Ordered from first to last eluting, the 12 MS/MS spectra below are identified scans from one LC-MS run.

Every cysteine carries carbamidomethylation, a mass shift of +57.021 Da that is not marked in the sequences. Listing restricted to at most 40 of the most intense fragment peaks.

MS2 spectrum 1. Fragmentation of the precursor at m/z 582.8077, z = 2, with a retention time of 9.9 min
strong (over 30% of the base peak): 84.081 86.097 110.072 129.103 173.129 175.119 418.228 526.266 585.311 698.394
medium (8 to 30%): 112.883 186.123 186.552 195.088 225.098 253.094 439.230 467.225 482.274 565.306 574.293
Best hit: ITDHLTTHAR 0.98
Mods: none | Elemental formula: C49H81N17O16 | Mass error: -3.3 ppm | Observed mass: 1163.601 Da
Fragment ions: 86.10 -> L/I immonium | 110.07 -> H immonium | 175.12 -> y1 | 225.10 -> internal DH-CO | 253.09 -> internal DH | 418.23 -> y7^2+ | 439.23 -> a4 | 467.23 -> b4 | 526.27 -> y9^2+ | 574.29 -> precursor-NH3^2+ | 585.31 -> y5 | 698.39 -> y6

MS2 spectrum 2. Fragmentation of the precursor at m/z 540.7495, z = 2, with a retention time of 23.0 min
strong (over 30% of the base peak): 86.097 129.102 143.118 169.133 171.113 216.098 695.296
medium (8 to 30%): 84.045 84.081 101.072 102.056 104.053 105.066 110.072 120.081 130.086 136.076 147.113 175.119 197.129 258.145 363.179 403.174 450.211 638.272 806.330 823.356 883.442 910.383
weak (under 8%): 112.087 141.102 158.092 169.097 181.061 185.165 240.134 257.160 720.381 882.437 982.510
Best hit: GLSQGGMSGMR 0.99
Mods: none | Elemental formula: C41H73N15O15S2 | Mass error: -0.7 ppm | Observed mass: 1079.484 Da
Fragment ions: 84.05 -> Q-NH3 immonium | 86.10 -> L/I immonium | 101.07 -> Q immonium | 104.05 -> M immonium | 112.09 -> R-NH3 immonium | 143.12 -> a2 | 158.09 -> y1-NH3 | 171.11 -> b2 | 175.12 -> y1 | 216.10 -> internal SQ | 240.13 -> b3-H2O | 258.15 -> b3 | 363.18 -> y3 | 403.17 -> y8-H2O^2+ | 450.21 -> y4 | 638.27 -> y6 | 695.30 -> y7 | 806.33 -> y8-NH3 | 823.36 -> y8 | 910.38 -> y9

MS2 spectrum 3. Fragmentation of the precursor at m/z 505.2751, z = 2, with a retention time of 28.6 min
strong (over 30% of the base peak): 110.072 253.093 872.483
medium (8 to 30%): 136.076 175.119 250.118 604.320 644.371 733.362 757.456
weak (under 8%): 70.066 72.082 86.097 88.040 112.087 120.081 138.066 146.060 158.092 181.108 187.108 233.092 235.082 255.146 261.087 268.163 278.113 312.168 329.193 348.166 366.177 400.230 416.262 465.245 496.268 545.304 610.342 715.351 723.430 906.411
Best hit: HDLVEQLR 0.99
Mods: none | Elemental formula: C43H72N14O14 | Mass error: +0.4 ppm | Observed mass: 1008.536 Da
Fragment ions: 72.08 -> V immonium | 86.10 -> L/I immonium | 88.04 -> D immonium | 110.07 -> H immonium | 112.09 -> R-NH3 immonium | 158.09 -> y1-NH3 | 175.12 -> y1 | 235.08 -> b2-H2O | 253.09 -> b2 | 348.17 -> b3-H2O | 366.18 -> b3 | 416.26 -> y3 | 465.25 -> b4 | 496.27 -> precursor-H2O^2+ | 545.30 -> y4 | 644.37 -> y5 | 757.46 -> y6 | 872.48 -> y7
Likely co-fragmented peptide: NYEGFAGPR, 2+, precursor 505.74. Ions: 278.11 -> b2 | 329.19 -> y3 | 400.23 -> y4 | 604.32 -> y6 | 733.36 -> y7

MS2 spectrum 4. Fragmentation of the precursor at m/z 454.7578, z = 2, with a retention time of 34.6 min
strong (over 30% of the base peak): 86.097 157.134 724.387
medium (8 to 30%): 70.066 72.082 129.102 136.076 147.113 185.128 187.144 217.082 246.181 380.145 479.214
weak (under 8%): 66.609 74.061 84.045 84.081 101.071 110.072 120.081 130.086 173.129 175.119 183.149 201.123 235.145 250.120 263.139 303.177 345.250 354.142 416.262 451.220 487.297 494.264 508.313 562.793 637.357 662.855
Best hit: ALSEYVVK 0.99
Mods: none | Elemental formula: C42H69N9O13 | Mass error: -0.5 ppm | Observed mass: 907.501 Da
Fragment ions: 72.08 -> V immonium | 84.05 -> E-H2O immonium | 84.08 -> K-NH3 immonium | 86.10 -> L/I immonium | 129.10 -> y1-H2O | 130.09 -> y1-NH3 | 136.08 -> Y immonium | 147.11 -> y1 | 157.13 -> a2 | 173.13 -> internal LS-CO | 185.13 -> b2 | 201.12 -> internal LS | 217.08 -> internal SE | 235.15 -> internal YV-CO | 246.18 -> y2 | 263.14 -> internal YV | 345.25 -> y3 | 380.15 -> internal SEY | 479.21 -> internal SEYV | 508.31 -> y4 | 637.36 -> y5 | 724.39 -> y6

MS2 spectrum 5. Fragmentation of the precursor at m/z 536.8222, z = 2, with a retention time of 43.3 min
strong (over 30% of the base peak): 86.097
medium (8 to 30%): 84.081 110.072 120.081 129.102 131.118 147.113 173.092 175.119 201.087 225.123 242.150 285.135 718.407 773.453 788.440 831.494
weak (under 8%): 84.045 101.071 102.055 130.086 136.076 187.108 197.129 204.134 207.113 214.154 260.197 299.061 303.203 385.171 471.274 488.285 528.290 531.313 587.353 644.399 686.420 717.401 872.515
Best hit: IQIGSNTVLK 0.90
Mods: none | Elemental formula: C47H85N13O15 | Mass error: +1.0 ppm | Observed mass: 1071.630 Da
Fragment ions: 84.05 -> Q-NH3 immonium | 84.08 -> K-NH3 immonium | 86.10 -> L/I immonium | 101.07 -> Q immonium | 129.10 -> y1-H2O | 130.09 -> y1-NH3 | 147.11 -> y1 | 214.15 -> a2 | 225.12 -> b2-NH3 | 242.15 -> b2 | 260.20 -> y2 | 471.27 -> y9-H2O^2+ | 718.41 -> y7 | 831.49 -> y8
Likely co-fragmented peptide: AEVSVVLAER, 2+, precursor 536.80. Ions: 175.12 -> y1 | 201.09 -> b2 | 488.29 -> y4 | 587.35 -> y5 | 686.42 -> y6 | 773.45 -> y7 | 872.52 -> y8

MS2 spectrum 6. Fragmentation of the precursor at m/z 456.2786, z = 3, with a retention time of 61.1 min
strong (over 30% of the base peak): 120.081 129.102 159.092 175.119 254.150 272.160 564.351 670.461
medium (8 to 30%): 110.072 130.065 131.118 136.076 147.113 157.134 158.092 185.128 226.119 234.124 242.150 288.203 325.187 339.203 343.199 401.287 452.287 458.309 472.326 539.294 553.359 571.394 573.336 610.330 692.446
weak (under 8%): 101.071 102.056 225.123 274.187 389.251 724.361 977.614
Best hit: NFKTALKYILR 0.99
Mods: none | Elemental formula: C65H107N17O15 | Mass error: +0.5 ppm | Observed mass: 1365.814 Da
Fragment ions: 120.08 -> F immonium | 136.08 -> Y immonium | 158.09 -> y1-NH3 | 175.12 -> y1 | 234.12 -> a2 | 288.20 -> y2 | 401.29 -> y3 | 553.36 -> y9^2+ | 564.35 -> y4 | 692.45 -> y5 | 977.61 -> y8
Likely co-fragmented peptide: RVPADAWDALVR, 3+, precursor 456.92. Ions: 274.19 -> y2 | 458.31 -> y4 | 539.29 -> b5 | 573.34 -> y5 | 610.33 -> b6

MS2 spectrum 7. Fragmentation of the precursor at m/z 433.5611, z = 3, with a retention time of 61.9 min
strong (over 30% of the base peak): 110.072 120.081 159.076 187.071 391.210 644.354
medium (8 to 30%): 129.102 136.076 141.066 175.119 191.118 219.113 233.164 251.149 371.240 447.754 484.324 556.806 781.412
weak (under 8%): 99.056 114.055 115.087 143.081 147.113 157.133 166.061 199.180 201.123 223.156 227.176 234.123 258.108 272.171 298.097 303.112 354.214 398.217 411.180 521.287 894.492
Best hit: DAAFLHCLPVR 0.99
Mods: only the fixed ones | Elemental formula: C58H91N17O15S | Mass error: +1.0 ppm | Observed mass: 1297.661 Da
Fragment ions: 110.07 -> H immonium | 115.09 -> internal AA-CO | 120.08 -> F immonium | 143.08 -> internal AA | 159.08 -> a2 | 175.12 -> y1 | 187.07 -> b2 | 191.12 -> internal AF-CO | 219.11 -> internal AF | 223.16 -> internal LH-CO | 251.15 -> internal LH | 258.11 -> b3 | 298.10 -> internal HC | 354.21 -> y3-NH3 | 371.24 -> y3 | 391.21 -> y6^2+ | 398.22 -> internal FLH | 411.18 -> internal LHC | 447.75 -> y7^2+ | 484.32 -> y4 | 521.29 -> y8^2+ | 556.81 -> y9^2+ | 644.35 -> y5 | 781.41 -> y6 | 894.49 -> y7

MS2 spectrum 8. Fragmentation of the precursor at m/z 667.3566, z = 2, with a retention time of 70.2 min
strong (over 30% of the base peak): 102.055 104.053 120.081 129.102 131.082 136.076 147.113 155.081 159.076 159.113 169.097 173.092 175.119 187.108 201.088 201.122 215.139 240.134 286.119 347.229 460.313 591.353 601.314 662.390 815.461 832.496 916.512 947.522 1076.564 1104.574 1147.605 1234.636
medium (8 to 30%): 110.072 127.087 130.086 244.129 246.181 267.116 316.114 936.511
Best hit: VSAEDGLAMLTVK 0.99
Mods: none | Elemental formula: C57H100N14O20S | Mass error: +2.1 ppm | Observed mass: 1332.699 Da
Fragment ions: 102.06 -> E immonium | 104.05 -> M immonium | 129.10 -> y1-H2O | 130.09 -> y1-NH3 | 131.08 -> internal SA-CO | 147.11 -> y1 | 159.08 -> internal SA | 159.11 -> a2 | 169.10 -> b2-H2O | 173.09 -> internal AE-CO | 187.11 -> b2 | 201.09 -> internal AE | 201.12 -> internal TV | 215.14 -> internal LT | 240.13 -> b3-H2O | 246.18 -> y2 | 316.11 -> internal AED | 347.23 -> y3 | 460.31 -> y4 | 591.35 -> y5 | 662.39 -> y6 | 815.46 -> y8-NH3 | 832.50 -> y8 | 947.52 -> y9 | 1076.56 -> y10 | 1147.61 -> y11 | 1234.64 -> y12

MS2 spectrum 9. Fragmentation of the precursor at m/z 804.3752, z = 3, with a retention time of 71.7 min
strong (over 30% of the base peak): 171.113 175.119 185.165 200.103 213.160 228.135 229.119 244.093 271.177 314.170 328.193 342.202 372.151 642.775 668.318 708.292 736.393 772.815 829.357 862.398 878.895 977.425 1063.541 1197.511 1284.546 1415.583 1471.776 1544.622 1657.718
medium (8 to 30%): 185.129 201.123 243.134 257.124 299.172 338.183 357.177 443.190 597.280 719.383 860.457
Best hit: VAGAQDIVIEMSGYDGHACVYR 0.99
Mods: only the fixed ones | Elemental formula: C103H159N29O34S2 | Mass error: -0.3 ppm | Observed mass: 2410.104 Da
Fragment ions: 171.11 -> b2 | 175.12 -> y1 | 185.17 -> internal IV-CO | 200.10 -> internal AQ | 201.12 -> internal DI-CO | 213.16 -> internal IV | 228.14 -> b3 | 229.12 -> internal DI | 243.13 -> internal IE | 244.09 -> internal QD | 257.12 -> internal GAQ | 271.18 -> a4 | 299.17 -> b4 | 338.18 -> y2 | 342.20 -> internal VIE | 357.18 -> internal QDI | 372.15 -> internal GAQD | 597.28 -> y4 | 642.78 -> y11^2+ | 668.32 -> y5 | 708.29 -> y12^2+ | 736.39 -> b8-H2O | 772.82 -> y13^2+ | 829.36 -> y14^2+ | 862.40 -> y7 | 878.90 -> y15^2+ | 977.43 -> y8 | 1197.51 -> y10 | 1284.55 -> y11 | 1415.58 -> y12 | 1544.62 -> y13 | 1657.72 -> y14

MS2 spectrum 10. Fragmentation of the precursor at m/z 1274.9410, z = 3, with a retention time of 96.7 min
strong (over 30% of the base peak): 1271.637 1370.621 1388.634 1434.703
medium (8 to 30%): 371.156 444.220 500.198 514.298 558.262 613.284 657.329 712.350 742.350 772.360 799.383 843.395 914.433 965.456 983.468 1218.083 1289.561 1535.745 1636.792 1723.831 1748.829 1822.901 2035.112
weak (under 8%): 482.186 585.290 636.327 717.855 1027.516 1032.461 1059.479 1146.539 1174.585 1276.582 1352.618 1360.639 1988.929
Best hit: EGGTFHITTDETVPGTDEIVSTTYPFLAADVNPGDR 0.99
Mods: none | Elemental formula: C167H252N42O61 | Mass error: +2.7 ppm | Observed mass: 3821.801 Da
Fragment ions: 371.16 -> internal PGTD | 444.22 -> y4 | 500.20 -> internal PGTDE | 558.26 -> y5 | 613.28 -> internal PGTDEI | 636.33 -> y12^2+ | 657.33 -> y6 | 717.86 -> y13^2+ | 742.35 -> b7 | 772.36 -> y7 | 843.40 -> b8 | 914.43 -> y9 | 1027.52 -> y10 | 1059.48 -> b10 | 1174.59 -> y11 | 1218.08 -> y23^2+ | 1271.64 -> y12 | 1276.58 -> b24^2+ | 1289.56 -> b12 | 1360.64 -> a13 | 1370.62 -> b13-H2O | 1388.63 -> b13 | 1434.70 -> y13 | 1535.75 -> y14 | 1636.79 -> y15 | 1723.83 -> y16 | 1822.90 -> y17

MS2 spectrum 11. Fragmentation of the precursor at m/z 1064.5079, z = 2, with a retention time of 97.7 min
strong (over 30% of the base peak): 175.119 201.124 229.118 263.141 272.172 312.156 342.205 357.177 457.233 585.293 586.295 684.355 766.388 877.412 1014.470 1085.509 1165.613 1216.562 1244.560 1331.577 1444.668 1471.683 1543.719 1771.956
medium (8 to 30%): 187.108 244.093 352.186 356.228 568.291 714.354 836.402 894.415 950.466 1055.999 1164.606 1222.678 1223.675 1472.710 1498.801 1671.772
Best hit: DLLDQVIDMAHYQGQEPR 0.99
Mods: none | Elemental formula: C91H142N26O31S | Mass error: -2.0 ppm | Observed mass: 2127.001 Da
Fragment ions: 175.12 -> y1 | 201.12 -> a2 | 229.12 -> b2 | 244.09 -> internal DQ | 272.17 -> y2 | 342.21 -> b3 | 357.18 -> internal LDQ | 457.23 -> b4 | 568.29 -> y5-H2O | 585.29 -> b5 | 586.30 -> y5 | 684.36 -> b6 | 714.35 -> y6 | 836.40 -> y14^2+ | 877.41 -> y7 | 950.47 -> y16^2+ | 1014.47 -> y8 | 1056.00 -> precursor-NH3^2+ | 1085.51 -> y9 | 1216.56 -> y10 | 1331.58 -> y11 | 1444.67 -> y12 | 1543.72 -> y13 | 1671.77 -> y14

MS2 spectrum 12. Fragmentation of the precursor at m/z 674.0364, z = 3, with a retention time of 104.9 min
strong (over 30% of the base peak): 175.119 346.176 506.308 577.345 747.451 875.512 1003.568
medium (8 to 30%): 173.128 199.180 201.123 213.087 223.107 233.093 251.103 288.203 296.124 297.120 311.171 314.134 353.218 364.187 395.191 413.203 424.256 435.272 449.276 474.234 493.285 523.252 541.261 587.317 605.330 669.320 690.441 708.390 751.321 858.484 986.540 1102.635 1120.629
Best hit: YSIIGAPDTVQQGLAAFIR 0.99
Mods: none | Elemental formula: C92H146N24O27 | Mass error: +4.2 ppm | Observed mass: 2019.087 Da
Fragment ions: 173.13 -> internal SI-CO | 175.12 -> y1 | 201.12 -> internal SI | 213.09 -> internal PD | 223.11 -> a2 | 233.09 -> b2-H2O | 251.10 -> b2 | 288.20 -> y2 | 296.12 -> internal PDT-H2O | 314.13 -> internal PDT | 346.18 -> b3-H2O | 364.19 -> b3 | 413.20 -> internal PDTV | 435.27 -> y3 | 506.31 -> y4 | 541.26 -> internal PDTVQ | 577.35 -> y5 | 587.32 -> b6-H2O | 605.33 -> b6 | 669.32 -> internal PDTVQQ | 708.39 -> y13^2+ | 747.45 -> y7 | 858.48 -> y8-NH3 | 875.51 -> y8 | 986.54 -> y9-NH3 | 1003.57 -> y9 | 1102.64 -> y10

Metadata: Sample organism: Myxococcus xanthus DK 1622. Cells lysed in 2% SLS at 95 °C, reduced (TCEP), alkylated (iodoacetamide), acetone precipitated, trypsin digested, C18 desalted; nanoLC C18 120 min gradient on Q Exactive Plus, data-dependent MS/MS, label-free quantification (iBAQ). Experimental condition: strain: DK1622 derivative. Proteolytic enzyme: trypsin.